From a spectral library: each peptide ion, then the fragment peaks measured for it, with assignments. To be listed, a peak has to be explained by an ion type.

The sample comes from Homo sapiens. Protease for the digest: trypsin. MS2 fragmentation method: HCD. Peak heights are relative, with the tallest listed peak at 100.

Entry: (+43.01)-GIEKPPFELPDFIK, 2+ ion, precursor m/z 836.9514
[120.081,18] imm F
[129.103,65] y1-H2O
[130.087,5] y1-NH3
[147.113,10] y1
[186.124,9] a2
[213.087,4] int PD
[214.119,35] b2
[240.135,45] int EK-H2O
[243.134,5] int IE
[258.145,12] int EK
[260.197,5] y2
[343.162,14] b3
[360.156,5] int PDF
[407.266,7] y3
[471.223,5] int PPFE
[584.308,10] int PPFEL
[601.827,23] y10(2+)
[619.346,21] y5
[665.874,6] y11(2+)
[732.431,7] y6
[828.440,6] precursor-NH3(2+)
[1054.555,4] b9
[1105.594,16] y9
[1184.640,5] y10-H2O
[1202.647,100] y10
[1330.738,4] y11
Certainty: firm

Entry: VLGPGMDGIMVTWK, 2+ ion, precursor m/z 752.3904
[104.053,15] imm M
[127.087,38] int GP-CO
[129.103,52] y1-H2O
[130.087,22] y1-NH3
[147.113,49] y1
[155.082,46] int GP
[159.092,32] imm W
[185.165,97] a2
[201.124,20] int VT
[212.103,33] int GPG
[213.160,44] b2
[270.182,16] b3
[333.193,33] y2
[401.150,22] int PGMD
[434.241,62] y3
[458.172,24] int PGMDG
[533.310,20] y4
[617.802,100] y11(2+)
[646.312,39] y12(2+)
[664.350,45] y5
[834.455,65] y7
[949.483,75] y8
[1080.521,21] y9
[1137.546,55] y10
[1234.599,20] y11
[1291.621,49] y12
Certainty: firm